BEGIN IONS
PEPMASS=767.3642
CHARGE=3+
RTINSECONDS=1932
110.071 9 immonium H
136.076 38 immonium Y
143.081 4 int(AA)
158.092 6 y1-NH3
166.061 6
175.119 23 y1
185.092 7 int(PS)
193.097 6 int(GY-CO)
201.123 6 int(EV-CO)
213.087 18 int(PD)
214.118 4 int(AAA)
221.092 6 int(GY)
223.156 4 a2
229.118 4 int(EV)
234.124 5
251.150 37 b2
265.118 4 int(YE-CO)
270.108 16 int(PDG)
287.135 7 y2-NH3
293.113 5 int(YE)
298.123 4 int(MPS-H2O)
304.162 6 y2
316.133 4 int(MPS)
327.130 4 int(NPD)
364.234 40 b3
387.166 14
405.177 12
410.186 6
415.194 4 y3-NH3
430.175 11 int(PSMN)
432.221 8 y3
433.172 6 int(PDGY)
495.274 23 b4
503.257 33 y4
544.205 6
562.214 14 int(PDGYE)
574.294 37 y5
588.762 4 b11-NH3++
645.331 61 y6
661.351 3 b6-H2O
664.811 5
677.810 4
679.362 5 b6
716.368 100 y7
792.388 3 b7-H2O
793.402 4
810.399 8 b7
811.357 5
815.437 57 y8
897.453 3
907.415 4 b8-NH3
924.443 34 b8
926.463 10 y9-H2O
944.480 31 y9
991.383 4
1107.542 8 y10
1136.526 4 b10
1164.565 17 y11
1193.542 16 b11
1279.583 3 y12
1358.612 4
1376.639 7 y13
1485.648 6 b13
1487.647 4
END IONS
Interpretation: IHIMPSMNPDGYEVAAAAQER
Reliability: 0.99
Mods: none
Precursor error: -0.8 ppm
Share of listed intensity explained: 91%
Bonds covered: 18 of 20
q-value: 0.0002
Measured neutral mass: 2299.071 Da

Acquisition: The digesting enzyme was trypsin. The mass spectrometer used for acquisition was Q Exactive.